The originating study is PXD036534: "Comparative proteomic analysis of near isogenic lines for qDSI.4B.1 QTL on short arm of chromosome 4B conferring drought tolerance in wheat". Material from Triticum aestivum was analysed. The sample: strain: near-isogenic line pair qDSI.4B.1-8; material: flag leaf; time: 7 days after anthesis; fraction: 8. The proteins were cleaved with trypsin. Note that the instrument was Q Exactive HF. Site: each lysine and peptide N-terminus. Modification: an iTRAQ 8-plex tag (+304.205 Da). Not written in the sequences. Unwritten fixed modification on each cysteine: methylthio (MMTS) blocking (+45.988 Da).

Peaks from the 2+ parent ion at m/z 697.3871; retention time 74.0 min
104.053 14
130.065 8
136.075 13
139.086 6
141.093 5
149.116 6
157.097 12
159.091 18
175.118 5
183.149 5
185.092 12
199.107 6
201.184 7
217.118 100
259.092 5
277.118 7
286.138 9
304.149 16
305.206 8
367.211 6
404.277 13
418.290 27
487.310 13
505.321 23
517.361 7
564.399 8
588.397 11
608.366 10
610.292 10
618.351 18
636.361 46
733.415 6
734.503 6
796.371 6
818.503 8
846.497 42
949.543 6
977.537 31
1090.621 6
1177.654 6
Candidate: LSMPIMISPT (0.65) / ISMPIMISPT (0.30)
Mass alone cannot separate the I and L versions.
Observed mass: 1392.760 Da
Matched peaks (first sequence):
104.053 immonium M
157.097 SP-CO internal
185.092 SP internal
199.107 y2-H2O+
217.118 y2+
286.138 y3-H2O+
304.149 y3+
418.290 b1+
487.310 b2-H2O+
505.321 b2+
608.366 a3+
618.351 b3-H2O+
636.361 b3+
733.415 b4+
818.503 a5+
846.497 b5+
949.543 a6+
977.537 b6+
1090.621 b7+
1177.654 b8+